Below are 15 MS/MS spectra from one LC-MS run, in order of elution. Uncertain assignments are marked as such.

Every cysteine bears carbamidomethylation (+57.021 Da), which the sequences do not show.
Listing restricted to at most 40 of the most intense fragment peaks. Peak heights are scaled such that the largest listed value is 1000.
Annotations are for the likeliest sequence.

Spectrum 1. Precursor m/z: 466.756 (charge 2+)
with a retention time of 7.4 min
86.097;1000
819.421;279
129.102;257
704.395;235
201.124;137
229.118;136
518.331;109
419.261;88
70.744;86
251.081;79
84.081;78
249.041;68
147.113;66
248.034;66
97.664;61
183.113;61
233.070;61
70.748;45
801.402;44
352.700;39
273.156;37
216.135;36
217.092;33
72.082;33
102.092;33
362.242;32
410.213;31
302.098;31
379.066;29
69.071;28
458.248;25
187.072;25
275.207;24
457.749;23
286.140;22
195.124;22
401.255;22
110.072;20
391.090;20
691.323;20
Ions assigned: 147.113 = y1 +K | 275.207 = y2 +K | 362.242 = y3 +S | 419.261 = y4 +G | 518.331 = y5 +V | 704.395 = y7 +GE | 352.700 = y7(2+) | 819.421 = y8 +D | 410.213 = y8(2+) | 229.118 = b2 +ID | 286.140 = b3 +G | 129.102 = y1-H2O | 401.255 = y4-H2O | 801.402 = y8-H2O | 201.124 = a2 | 457.749 = precursor-H2O(2+) | 187.072 = GE internal | 216.135 = SK internal | 273.156 = GSK internal | 302.098 = DGE internal | 72.082 = imm(V) | 84.081 = imm(K-NH3) | 86.097 = imm(L/I) | 458.248 = precursor-H2O(2+) 13C
First choice: IDGEVGSKK, probability 0.99
Backbone bonds with an ion: 8 of 8 | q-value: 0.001

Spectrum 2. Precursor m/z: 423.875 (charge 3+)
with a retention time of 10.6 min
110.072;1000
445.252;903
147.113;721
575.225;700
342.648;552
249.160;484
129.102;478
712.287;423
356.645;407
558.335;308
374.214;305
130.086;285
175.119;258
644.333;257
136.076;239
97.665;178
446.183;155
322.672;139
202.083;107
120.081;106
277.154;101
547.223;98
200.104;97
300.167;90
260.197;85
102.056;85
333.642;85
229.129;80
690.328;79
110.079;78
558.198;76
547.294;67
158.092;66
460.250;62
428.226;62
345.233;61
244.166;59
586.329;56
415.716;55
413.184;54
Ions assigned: 175.119 = y1 +R | 374.214 = y4 +GAA | 445.252 = y5 +A | 558.335 = y6 +L | 446.183 = b3 +RCE | 575.225 = b4 +E | 712.287 = b5 +H | 356.645 = b5(2+) | 413.184 = b6(2+) +L | 158.092 = y1-NH3 | 229.129 = y2-NH3 | 300.167 = y3-NH3 | 428.226 = y5-NH3 | 558.198 = b4-NH3 | 200.104 = AGA internal | 102.056 = imm(E) | 110.072 = imm(H)
First choice: RCEEHLAGAAR, probability 0.95
Backbone bonds with an ion: 6 of 10 | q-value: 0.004

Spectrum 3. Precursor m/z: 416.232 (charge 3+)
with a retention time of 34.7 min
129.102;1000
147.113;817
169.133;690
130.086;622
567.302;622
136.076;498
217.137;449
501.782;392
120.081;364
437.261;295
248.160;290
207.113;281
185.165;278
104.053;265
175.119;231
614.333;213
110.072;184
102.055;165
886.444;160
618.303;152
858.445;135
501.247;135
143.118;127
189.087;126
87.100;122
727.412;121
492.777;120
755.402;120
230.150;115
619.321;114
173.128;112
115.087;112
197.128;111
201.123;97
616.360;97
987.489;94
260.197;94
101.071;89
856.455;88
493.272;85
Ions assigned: none
First choice: no confident match

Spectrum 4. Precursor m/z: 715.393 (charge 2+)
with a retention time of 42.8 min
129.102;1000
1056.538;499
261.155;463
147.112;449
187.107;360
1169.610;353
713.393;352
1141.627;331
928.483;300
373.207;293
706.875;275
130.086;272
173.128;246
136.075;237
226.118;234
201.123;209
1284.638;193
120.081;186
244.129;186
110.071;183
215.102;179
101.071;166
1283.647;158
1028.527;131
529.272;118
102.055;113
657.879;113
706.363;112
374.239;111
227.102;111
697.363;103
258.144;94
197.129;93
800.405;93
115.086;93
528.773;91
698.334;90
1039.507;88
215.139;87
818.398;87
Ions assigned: 147.112 = y1 +K | 261.155 = y2 +N | 374.239 = y3 +I | 657.879 = y12(2+) | 215.102 = b2 +DV | 529.272 = b5 +ASR | 713.393 = b7 +AI | 928.483 = b9 +SQ | 1056.538 = b10 +Q | 528.773 = b10(2+) | 129.102 = y1-H2O | 130.086 = y1-NH3 | 244.129 = y2-NH3 | 1039.507 = b10-NH3 | 187.107 = a2 | 258.144 = a3 | 706.875 = precursor-NH3(2+) | 173.128 = IS-CO internal | 201.123 = IS internal | 101.071 = imm(Q)
First choice: DVASRAISQQINK, probability 0.99
Backbone bonds with an ion: 8 of 12 | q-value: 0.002

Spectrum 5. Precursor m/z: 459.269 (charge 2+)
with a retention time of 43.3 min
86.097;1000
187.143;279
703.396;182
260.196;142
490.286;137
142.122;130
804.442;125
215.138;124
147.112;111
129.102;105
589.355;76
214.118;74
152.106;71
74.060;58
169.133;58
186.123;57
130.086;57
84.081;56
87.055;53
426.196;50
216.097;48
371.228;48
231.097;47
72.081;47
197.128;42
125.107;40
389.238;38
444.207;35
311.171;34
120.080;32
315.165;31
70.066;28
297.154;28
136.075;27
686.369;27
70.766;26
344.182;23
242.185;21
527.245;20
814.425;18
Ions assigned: 147.112 = y1 +K | 260.196 = y2 +L | 389.238 = y3 +E | 490.286 = y4 +T | 589.355 = y5 +V | 703.396 = y6 +N | 804.442 = y7 +T | 215.138 = b2 +LT | 129.102 = y1-H2O | 130.086 = y1-NH3 | 242.185 = y2-H2O | 371.228 = y3-H2O | 686.369 = y6-NH3 | 197.128 = b2-H2O | 311.171 = b3-H2O | 187.143 = a2 | 186.123 = NV-CO internal | 214.118 = NV internal | 216.097 = TN internal | 231.097 = TE internal | 297.154 = TNV-H2O internal | 315.165 = TNV internal | 344.182 = TEL internal | 444.207 = NVTE internal | 72.081 = imm(V) | 74.060 = imm(T) | 84.081 = imm(K-NH3) | 86.097 = imm(L/I) | 87.055 = imm(N)
First choice: LTNVTELK, probability 0.99
Backbone bonds with an ion: 7 of 7 | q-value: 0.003

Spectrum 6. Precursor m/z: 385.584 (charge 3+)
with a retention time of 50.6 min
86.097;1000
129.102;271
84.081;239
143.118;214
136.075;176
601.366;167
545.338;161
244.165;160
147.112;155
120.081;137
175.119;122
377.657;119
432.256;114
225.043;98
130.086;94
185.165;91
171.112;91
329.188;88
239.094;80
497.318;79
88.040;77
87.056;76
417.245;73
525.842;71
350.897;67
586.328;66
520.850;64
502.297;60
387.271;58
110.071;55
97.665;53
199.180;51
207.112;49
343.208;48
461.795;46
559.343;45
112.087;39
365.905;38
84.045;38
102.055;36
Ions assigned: 147.112 = y1 +K | 432.256 = y3 +ER | 545.338 = y4 +L | 520.850 = y8(2+) | 497.318 = b4 | 129.102 = y1-H2O | 130.086 = y1-NH3 | 87.056 = a1 | 84.045 = imm(E-H2O) | 84.081 = imm(K-NH3) | 86.097 = imm(L/I) | 102.055 = imm(E) | 112.087 = imm(R-NH3)
First choice: NLRLILERK, probability 0.85; alternatively GLLRVALERK, probability 0.05
Different peptides fit this precursor.
Backbone bonds with an ion: 5 of 8 | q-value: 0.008

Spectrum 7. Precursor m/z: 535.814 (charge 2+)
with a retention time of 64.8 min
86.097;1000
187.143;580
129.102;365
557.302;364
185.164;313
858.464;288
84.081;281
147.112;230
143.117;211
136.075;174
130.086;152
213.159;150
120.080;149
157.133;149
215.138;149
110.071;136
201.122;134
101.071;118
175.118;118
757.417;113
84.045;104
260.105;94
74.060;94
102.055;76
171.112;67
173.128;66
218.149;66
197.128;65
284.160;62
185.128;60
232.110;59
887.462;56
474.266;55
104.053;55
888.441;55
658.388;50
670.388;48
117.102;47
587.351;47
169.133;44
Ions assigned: 175.118 = y1 +R | 557.302 = y5 | 670.388 = y6 +L | 757.417 = y7 +S | 858.464 = y8 +T | 213.159 = b2 +VL | 185.164 = a2 | 74.060 = imm(T) | 84.045 = imm(E-H2O) | 86.097 = imm(L/I) | 102.055 = imm(E)
First choice: VLTSLPVGER, probability 0.90
Backbone bonds with an ion: 5 of 9 | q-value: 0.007

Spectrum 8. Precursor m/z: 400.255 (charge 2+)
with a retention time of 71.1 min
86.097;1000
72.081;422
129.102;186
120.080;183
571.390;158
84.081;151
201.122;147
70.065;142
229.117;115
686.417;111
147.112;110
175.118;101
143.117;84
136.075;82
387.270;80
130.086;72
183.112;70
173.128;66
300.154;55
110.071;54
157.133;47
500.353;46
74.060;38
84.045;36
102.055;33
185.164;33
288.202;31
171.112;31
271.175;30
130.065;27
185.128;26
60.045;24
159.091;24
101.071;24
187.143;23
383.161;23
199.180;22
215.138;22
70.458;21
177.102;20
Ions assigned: 175.118 = y1 +R | 288.202 = y2 +L | 387.270 = y3 +V | 500.353 = y4 +L | 571.390 = y5 +A | 686.417 = y6 +D | 229.117 = b2 +LD | 300.154 = b3 +A | 271.175 = y2-NH3 | 201.122 = a2 | 157.133 = AL-CO internal | 185.128 = AL internal | 72.081 = imm(V) | 86.097 = imm(L/I)
First choice: LDALVLR, probability 0.90
Backbone bonds with an ion: 6 of 6 | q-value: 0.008

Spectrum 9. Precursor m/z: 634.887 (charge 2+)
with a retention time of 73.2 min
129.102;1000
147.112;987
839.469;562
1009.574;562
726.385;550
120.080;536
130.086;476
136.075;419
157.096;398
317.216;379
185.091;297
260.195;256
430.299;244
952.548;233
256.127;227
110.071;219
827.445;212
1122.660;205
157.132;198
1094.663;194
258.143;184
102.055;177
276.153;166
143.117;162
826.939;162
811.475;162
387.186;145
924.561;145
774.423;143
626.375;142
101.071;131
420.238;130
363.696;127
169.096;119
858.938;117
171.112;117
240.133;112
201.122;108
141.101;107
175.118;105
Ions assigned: none
First choice: no peptide assigned

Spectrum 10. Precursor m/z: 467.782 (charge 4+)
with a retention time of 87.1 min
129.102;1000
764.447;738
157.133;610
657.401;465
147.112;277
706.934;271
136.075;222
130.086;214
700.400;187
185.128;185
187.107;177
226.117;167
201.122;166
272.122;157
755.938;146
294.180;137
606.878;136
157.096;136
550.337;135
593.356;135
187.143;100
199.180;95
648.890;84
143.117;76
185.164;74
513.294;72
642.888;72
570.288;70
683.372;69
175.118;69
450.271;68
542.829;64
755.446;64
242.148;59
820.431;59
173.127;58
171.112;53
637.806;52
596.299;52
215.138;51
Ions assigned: 147.112 = y1 +K | 187.143 = y3(2+) +LL | 550.337 = y9(2+) | 606.878 = y10(2+) +L | 657.401 = y11(2+) +T | 706.934 = y12(2+) +V | 764.447 = y13(2+) +D | 185.128 = b2 +AL | 242.148 = b3 +G | 129.102 = y1-H2O | 130.086 = y1-NH3 | 648.890 = y11-NH3(2+) | 755.446 = y13-H2O(2+) | 755.938 = y13-NH3(2+) | 157.133 = a2 | 143.117 = LG-CO internal | 157.096 = GV internal | 171.112 = LG internal | 173.127 = VT-CO internal | 201.122 = VT internal | 215.138 = TL internal | 272.122 = GVD internal
First choice: ALGVDVTLVNRSNRLLK, probability 0.99
Backbone bonds with an ion: 9 of 16 | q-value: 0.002

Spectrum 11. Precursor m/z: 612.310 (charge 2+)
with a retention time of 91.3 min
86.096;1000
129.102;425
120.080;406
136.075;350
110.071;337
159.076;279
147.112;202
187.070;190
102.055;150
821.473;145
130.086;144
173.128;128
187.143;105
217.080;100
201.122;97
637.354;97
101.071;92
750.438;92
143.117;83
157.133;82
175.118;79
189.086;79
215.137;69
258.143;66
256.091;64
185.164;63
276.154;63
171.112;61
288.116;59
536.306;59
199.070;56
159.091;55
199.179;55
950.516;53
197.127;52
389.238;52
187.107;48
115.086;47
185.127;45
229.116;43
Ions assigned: 147.112 = y1 +K | 276.154 = y2 +E | 389.238 = y3 +I | 536.306 = y4 +F | 637.354 = y5 +T | 750.438 = y6 +L | 821.473 = y7 +A | 950.516 = y8 +E | 187.070 = b2 +DA | 129.102 = y1-H2O | 130.086 = y1-NH3 | 258.143 = y2-H2O | 256.091 = b3-H2O | 159.076 = a2 | 157.133 = AL-CO internal | 185.127 = AL internal | 187.143 = LT-CO internal | 189.086 = SE-CO internal | 197.127 = LT-H2O internal | 199.070 = SE-H2O internal | 215.137 = LT internal | 217.080 = SE internal | 288.116 = ASE internal | 86.096 = imm(L/I) | 102.055 = imm(E) | 120.080 = imm(F)
First choice: DASEALTFIEK, probability 0.99
Backbone bonds with an ion: 9 of 10 | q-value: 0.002

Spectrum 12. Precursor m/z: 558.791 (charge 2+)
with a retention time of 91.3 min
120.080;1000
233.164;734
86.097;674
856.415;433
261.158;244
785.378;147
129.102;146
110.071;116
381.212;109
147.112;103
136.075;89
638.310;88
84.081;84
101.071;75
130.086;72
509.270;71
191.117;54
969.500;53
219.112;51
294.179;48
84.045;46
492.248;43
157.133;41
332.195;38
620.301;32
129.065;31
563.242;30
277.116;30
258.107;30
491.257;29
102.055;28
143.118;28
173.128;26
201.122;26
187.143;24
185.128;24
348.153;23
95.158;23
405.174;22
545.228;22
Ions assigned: none
First choice: unassigned

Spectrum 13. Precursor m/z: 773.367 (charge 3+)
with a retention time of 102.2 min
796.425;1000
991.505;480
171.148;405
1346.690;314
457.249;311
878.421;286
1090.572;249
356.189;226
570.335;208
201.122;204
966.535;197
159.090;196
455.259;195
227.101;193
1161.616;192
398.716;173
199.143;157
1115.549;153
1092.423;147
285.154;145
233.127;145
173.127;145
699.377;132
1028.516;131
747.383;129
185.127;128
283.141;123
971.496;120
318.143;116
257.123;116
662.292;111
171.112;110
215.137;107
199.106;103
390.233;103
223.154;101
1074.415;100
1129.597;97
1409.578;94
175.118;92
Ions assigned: 175.118 = y1 +R | 457.249 = y4 +PGQ | 570.335 = y5 +L | 699.377 = y6 +E | 796.425 = y7 +P | 398.716 = y7(2+) | 455.259 = y8(2+) +L | 966.535 = y9 +G | 1129.597 = y10 +Y | 1409.578 = b13 | 283.141 = a2 | 318.143 = PYG internal | 159.090 = imm(W)
First choice: FYGGEHAGSWPYGLPELPGQR, probability 0.90
Backbone bonds with an ion: 8 of 20 | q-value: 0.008

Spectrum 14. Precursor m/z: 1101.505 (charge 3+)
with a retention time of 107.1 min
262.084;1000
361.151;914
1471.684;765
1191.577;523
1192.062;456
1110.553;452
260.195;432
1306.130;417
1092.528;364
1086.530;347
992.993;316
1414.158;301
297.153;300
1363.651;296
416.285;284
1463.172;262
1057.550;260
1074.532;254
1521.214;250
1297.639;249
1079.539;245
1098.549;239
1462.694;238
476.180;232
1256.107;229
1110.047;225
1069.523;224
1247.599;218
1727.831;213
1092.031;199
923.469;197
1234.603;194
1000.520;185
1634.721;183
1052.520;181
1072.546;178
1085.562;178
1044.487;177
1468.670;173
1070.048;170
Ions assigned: 260.195 = y2 +LK | 416.285 = y4 +GV | 923.469 = y8 | 1086.530 = y9 +Y | 1727.831 = y15 | 992.993 = y17(2+) +TR | 1074.532 = y18(2+) +Y | 1110.047 = y19(2+) +A | 1191.577 = y20(2+) +Y | 1306.130 = y22(2+) +TQ | 1363.651 = y23(2+) +D | 1414.158 = y24(2+) +T | 1471.684 = y25(2+) +D | 1521.214 = y26(2+) +V | 262.084 = b2 +M[+15.9949]N | 361.151 = b3 +V | 476.180 = b4 +D | 1069.523 = y9-NH3 | 1297.639 = y22-NH3(2+) | 1462.694 = y25-H2O(2+) | 1463.172 = y25-NH3(2+) | 297.153 = b3-CH4SO | 1110.553 = y19(2+) 13C
First choice: M[+15.9949]NVDTDTQYAYTRPVAGWMYTNYEGVLK, probability 0.99
Backbone bonds with an ion: 14 of 27 | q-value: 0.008

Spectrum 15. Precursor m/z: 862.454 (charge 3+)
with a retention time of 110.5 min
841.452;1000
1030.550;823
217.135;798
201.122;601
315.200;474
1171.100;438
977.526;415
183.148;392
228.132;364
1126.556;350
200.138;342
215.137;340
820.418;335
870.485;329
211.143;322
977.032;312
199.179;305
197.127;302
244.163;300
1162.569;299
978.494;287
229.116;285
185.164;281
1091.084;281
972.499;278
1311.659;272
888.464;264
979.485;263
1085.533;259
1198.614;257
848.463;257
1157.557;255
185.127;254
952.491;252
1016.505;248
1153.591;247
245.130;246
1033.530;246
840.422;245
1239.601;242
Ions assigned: 315.200 = y3 +PAK | 820.418 = y8 | 1030.550 = y10 +PL | 870.485 = y16(2+) | 977.032 = y18(2+) +NV | 1091.084 = y20(2+) +DI | 1171.100 = y21(2+) +C | 245.130 = b2 +ML | 1085.533 = b19(2+) | 200.138 = y2-H2O | 201.122 = y2-NH3 | 217.135 = a2 | 977.526 = y18(2+) 13C
First choice: MLCDINVPRTEIIPLTTAMTPAK, probability 0.90
Backbone bonds with an ion: 8 of 22 | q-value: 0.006

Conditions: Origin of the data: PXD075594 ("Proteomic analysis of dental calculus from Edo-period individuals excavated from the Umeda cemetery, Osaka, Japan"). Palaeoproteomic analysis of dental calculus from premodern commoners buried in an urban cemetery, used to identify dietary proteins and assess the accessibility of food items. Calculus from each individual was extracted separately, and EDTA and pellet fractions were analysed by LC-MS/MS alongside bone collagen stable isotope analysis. Recorded for this sample: organism: Homo sapiens; material: dental calculus (archaeological). Proteins were digested with trypsin. The fragmentation method was HCD, and the measurements were made on Q Exactive Plus.